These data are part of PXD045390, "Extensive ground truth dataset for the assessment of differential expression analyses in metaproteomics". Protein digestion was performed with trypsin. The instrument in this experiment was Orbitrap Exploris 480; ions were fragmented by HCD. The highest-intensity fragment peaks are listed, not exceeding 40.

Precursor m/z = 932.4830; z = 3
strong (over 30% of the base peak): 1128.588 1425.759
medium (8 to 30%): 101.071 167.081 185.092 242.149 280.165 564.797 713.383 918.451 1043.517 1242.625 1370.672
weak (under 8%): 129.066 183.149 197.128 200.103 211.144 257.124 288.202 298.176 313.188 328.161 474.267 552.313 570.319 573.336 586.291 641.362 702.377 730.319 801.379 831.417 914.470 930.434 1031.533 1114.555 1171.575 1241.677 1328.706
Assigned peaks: 288.202: y2+, 474.267: y4+, 573.336: y5+, 702.377: y6+, 831.417: y7+, 918.451: y8+, 1031.533: y9+, 1128.588: y10+, 564.797: y10++, 1241.677: y11+, 1328.706: y12+, 1425.759: y13+, 713.383: y13++, 242.149: b3+, 313.188: b4+, 570.319: b7+, 641.362: b8+, 914.470: b10+, 1043.517: b11+, 1114.555: b12+, 1171.575: b13+, 1242.625: b14+, 1370.672: b15+, 552.313: b7-H2O+, 129.066: AG internal, 167.081: PS-H2O internal, 183.149: IP-CO internal, 185.092: PS internal, 200.103: AQ internal, 211.144: IP internal, 257.124: GAQ internal, 280.165: PSI-H2O internal, 298.176: PSI internal, 328.161: AGAQ internal, 101.071: imm Q
ID: AAVAGSLAC(+57.02)LEAGAQPSIPLSEEVADRI (99%)
Calculated monoisotopic mass: 2794.4171 Da
Bonds covered: 20 of 27
Protein: Ribokinase (rbsK2, Q1MM84)
Location: 272-299
Precursor neutral mass: 2794.427 Da